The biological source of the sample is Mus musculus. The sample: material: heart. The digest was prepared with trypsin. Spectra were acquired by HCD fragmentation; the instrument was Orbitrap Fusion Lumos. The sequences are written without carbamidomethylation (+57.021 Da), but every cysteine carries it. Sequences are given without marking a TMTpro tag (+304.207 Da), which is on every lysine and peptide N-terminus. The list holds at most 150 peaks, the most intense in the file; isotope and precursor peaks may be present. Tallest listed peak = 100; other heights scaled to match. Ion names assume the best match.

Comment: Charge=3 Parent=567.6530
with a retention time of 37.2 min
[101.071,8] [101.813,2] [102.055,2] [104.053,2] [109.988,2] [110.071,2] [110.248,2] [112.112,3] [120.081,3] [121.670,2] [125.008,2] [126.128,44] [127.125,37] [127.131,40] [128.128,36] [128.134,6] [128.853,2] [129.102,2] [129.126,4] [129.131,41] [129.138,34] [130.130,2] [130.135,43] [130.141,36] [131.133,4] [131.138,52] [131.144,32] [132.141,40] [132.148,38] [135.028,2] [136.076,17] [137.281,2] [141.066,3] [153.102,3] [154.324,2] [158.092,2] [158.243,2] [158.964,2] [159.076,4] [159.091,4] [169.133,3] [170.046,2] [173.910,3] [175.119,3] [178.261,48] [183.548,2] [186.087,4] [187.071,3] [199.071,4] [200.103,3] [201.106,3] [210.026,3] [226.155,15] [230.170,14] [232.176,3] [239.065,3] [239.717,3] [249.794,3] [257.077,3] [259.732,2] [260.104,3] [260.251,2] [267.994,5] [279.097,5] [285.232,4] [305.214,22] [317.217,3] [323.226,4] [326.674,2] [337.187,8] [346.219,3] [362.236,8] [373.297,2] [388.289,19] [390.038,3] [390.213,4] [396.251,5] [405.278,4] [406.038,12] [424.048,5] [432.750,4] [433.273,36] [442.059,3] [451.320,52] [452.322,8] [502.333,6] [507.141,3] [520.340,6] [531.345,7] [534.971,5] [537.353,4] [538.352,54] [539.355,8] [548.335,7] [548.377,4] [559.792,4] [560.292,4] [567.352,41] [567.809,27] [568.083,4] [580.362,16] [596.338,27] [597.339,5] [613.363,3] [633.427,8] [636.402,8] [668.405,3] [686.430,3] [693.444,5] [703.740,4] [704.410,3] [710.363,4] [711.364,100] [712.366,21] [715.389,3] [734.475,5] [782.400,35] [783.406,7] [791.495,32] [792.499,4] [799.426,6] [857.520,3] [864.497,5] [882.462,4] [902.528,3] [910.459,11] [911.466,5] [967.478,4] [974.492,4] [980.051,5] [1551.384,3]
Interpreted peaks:
- 451.320: y1
- 520.340: y2
- 633.427: y3
- 317.217: y3++
- 734.475: y4
- 791.495: y5
- 396.251: y5++
- 362.236: b1
- 433.273: b2
- 596.338: b3
- 711.364: b4
- 782.400: b5
- 910.459: b6
- 967.478: b7
- 502.333: y2-H2O
- 902.528: y6-NH3
- 405.278: a2
- 882.462: a6
- 141.066: int. GT-H2O
- 158.092: int. QG-CO
- 159.076: int. GT
- 186.087: int. QG
- 187.071: int. DA
- 200.103: int. AQ
- 279.097: int. YD
- 101.071: immonium Q
- 136.076: immonium Y
- 305.214: whole tag
- 126.128: reporter ion
- 127.125: reporter ion
- 127.131: reporter ion
- 128.128: reporter ion
- 128.134: reporter ion
- 129.126: reporter ion
- 129.131: reporter ion
- 129.138: reporter ion
- 130.130: reporter ion
- 130.135: reporter ion
- 130.141: reporter ion
- 131.133: reporter ion
- 131.138: reporter ion
- 131.144: reporter ion
- 132.141: reporter ion
- 132.148: reporter ion
- 452.322: y1 iso1
- 597.339: b3 iso1
- 712.366: b4 iso1
- 783.406: b5 iso1
- 792.499: y5 iso1
- 911.466: b6 iso1
Peptide: GAYDAQGTLS[Dehydrated]K
Confidence: tentative
Also possible: GAYDAQGT[Dehydrated]LSK, speculative